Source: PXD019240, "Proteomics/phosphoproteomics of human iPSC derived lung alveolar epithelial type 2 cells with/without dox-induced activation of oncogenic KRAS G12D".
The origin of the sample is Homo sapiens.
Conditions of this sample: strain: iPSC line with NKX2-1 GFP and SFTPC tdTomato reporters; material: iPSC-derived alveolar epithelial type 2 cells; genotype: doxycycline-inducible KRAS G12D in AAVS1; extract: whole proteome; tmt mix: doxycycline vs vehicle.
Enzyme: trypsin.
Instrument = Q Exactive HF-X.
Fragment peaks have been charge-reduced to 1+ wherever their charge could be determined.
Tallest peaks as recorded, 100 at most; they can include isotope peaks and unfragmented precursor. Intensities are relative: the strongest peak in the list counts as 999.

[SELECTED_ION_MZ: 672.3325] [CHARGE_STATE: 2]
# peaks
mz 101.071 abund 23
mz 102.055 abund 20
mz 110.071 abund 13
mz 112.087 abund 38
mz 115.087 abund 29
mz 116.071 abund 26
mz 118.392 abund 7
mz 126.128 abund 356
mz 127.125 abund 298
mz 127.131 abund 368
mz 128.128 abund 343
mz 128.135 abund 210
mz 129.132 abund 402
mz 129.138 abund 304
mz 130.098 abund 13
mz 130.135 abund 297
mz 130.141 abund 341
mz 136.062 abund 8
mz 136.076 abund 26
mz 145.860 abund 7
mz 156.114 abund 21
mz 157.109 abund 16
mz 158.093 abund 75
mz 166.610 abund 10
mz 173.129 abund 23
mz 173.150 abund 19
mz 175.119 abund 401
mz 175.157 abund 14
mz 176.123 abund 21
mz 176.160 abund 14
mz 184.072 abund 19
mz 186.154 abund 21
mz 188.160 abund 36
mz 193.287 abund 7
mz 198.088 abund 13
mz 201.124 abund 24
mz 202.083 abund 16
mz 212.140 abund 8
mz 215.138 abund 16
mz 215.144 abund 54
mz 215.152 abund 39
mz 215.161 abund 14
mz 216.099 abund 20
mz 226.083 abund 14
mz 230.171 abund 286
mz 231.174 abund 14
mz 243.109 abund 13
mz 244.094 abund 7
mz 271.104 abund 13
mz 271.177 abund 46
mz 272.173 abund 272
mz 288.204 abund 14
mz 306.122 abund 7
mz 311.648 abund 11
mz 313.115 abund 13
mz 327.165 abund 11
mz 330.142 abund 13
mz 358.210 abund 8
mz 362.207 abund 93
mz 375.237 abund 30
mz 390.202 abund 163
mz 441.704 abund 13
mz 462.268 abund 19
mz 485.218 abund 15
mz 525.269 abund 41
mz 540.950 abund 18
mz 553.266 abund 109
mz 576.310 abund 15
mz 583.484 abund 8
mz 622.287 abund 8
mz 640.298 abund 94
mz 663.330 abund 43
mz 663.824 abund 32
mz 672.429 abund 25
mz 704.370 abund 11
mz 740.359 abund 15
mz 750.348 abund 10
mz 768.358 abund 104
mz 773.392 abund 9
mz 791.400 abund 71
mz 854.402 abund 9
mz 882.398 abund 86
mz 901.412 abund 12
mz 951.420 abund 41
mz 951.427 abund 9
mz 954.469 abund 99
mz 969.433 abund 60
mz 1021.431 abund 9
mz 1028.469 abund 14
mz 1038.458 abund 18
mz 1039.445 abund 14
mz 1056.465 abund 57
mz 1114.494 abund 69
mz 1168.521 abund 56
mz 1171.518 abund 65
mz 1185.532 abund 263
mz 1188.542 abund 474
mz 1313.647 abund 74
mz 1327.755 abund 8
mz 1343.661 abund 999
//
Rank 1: [+229.1629]-C[+57.0215]YSQNSSLR
Reliability: 0.99
Modified residues: a TMT 6/10/11-plex tag on the N-terminus and carbamidomethylation on C1; Theoretical neutral mass: 1342.6502 Da; Explained intensity: 76%; Bonds covered: 8 of 8; Organism: Homo sapiens; Neutral mass: 1342.650 Da; Order not shown by the fragments: none
Ions assigned:
101.07 imm(Q)
112.09 imm(R-NH3)
126.13 tag reporter
127.13 tag reporter
127.13 tag reporter
128.13 tag reporter
128.14 tag reporter
129.13 tag reporter
129.14 tag reporter
130.14 tag reporter
130.14 tag reporter
136.08 imm(Y)
157.11 y1-H2O
158.09 y1-NH3
175.12 y1
176.12 y1+i
230.17 intact tag
231.17 intact tag+i
271.18 y2-NH3
288.20 y2
330.14 int. SQN
358.21 y3-NH3
362.21 a1
375.24 y3
390.20 b1
462.27 y4
525.27 a2
553.27 b2
576.31 y5
622.29 b3-H2O
640.30 b3
663.33 precursor-H2O²⁺
663.82 precursor-NH3²⁺
704.37 y6
740.36 a4
750.35 b4-H2O
768.36 b4
773.39 y7-H2O
791.40 y7
854.40 a5
882.40 b5
951.42 b6-H2O
954.47 y8
969.43 b6
1028.47 a7
1038.46 b7-H2O
1039.45 b7-NH3
1056.47 b7
1343.66 precursor